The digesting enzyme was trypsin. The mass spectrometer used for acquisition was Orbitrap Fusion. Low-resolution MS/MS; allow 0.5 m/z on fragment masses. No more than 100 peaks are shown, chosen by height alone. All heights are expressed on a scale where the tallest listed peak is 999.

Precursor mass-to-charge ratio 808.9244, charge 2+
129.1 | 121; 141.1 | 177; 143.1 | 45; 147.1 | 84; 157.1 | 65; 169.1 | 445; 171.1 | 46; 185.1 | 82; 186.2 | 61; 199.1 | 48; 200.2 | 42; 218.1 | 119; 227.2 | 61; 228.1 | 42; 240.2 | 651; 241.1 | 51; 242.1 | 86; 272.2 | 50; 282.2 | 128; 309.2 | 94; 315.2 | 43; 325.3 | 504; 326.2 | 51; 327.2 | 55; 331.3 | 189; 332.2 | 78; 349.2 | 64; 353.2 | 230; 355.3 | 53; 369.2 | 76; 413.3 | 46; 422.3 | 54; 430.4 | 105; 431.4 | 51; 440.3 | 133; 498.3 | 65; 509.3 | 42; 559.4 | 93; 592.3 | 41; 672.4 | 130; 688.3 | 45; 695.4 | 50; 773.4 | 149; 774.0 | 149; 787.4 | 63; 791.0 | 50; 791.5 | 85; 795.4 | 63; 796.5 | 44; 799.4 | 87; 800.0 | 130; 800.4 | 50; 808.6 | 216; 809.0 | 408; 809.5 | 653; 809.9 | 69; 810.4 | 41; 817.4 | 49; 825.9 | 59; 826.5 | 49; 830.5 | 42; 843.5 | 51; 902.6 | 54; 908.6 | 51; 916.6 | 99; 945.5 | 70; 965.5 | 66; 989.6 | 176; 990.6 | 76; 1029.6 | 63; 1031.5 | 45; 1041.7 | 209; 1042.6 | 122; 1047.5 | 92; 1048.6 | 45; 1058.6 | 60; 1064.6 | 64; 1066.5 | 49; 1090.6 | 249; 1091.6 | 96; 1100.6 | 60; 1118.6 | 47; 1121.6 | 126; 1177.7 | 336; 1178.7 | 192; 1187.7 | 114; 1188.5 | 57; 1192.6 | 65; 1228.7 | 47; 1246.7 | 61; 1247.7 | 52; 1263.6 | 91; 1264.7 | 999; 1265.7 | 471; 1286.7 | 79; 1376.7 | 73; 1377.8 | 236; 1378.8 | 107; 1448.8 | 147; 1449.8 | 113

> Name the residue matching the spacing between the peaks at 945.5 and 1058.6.
The residue mass of leucine or isoleucine (L/I) is 113.1, which matches the gap of 113.1.

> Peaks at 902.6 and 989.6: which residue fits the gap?
They sit 87.0 apart, and that matches serine (S) (residue mass 87.0).

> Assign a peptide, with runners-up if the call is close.
1) APAISSTSDDIEVLAK (99%)

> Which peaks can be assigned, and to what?
1264.7 -> y12; 240.2 -> b3; 325.3 -> a4; 1265.7 -> y12 isotope; 169.1 -> b2; 1177.7 -> y11; 1090.6 -> y10; 1377.8 -> y13; 353.2 -> b4; 1178.7 -> y11 isotope; 331.3 -> y3; 141.1 -> a2; 989.6 -> y9; 773.4 -> y15^2; 1448.8 -> y14; 440.3 -> b5; 800.0 -> precursor-H2O^2; 672.4 -> y6; 129.1 -> y1-H2O; 218.1 -> y2; 1187.7 -> b12; 1449.8 -> y14 isotope; 1378.8 -> y13 isotope; 430.4 -> y4; 1091.6 -> y10 isotope; 559.4 -> y5; 147.1 -> y1; 1286.7 -> b13; 990.6 -> y9 isotope; 945.5 -> b10; 787.4 -> y7; 1246.7 -> y12-H2O; 1058.6 -> b11; 1188.5 -> b12 isotope; 422.3 -> b5-H2O; 902.6 -> y8; 413.3 -> y4-NH3; 830.5 -> b9; 509.3 -> b6-H2O

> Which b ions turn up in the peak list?
b2, b3, b4, b5, b9, b10, b11, b12 and b13.

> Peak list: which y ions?
y1, y2, y3, y4, y5, y6, y7, y8, y9, y10, y11, y12, y13, y14 and y15.

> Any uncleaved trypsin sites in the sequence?
None.

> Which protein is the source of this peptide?
Pyridoxal 5'-phosphate synthase subunit PdxT (pdxT, A9A4S0), residues 149 to 164.